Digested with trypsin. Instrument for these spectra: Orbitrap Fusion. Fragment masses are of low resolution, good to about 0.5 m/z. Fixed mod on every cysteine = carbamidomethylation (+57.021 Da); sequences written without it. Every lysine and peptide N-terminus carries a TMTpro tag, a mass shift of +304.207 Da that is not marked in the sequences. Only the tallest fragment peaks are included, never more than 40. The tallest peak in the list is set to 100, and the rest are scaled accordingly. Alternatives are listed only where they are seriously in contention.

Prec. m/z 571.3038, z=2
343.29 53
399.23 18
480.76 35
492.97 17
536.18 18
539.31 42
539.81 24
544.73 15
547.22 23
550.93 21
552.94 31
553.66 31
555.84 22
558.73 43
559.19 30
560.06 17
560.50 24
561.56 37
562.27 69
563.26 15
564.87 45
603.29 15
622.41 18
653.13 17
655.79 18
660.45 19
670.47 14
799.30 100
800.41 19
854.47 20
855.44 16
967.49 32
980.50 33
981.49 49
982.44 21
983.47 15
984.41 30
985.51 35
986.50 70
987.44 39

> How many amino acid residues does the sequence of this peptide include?
It contains 7 residues.

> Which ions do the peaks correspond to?
y3 +PAR at 343.29, y5 +SE at 559.19, b3 +MFS at 670.47, b4 +E at 799.30, b6 +PA at 967.49, p-H2O++ at 562.27, b4 13C at 800.41

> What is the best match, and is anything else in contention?
MFSEPAR
Est. probability: 0.85

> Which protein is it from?
Plasminogen (PLG, P12545), residues 657 to 663.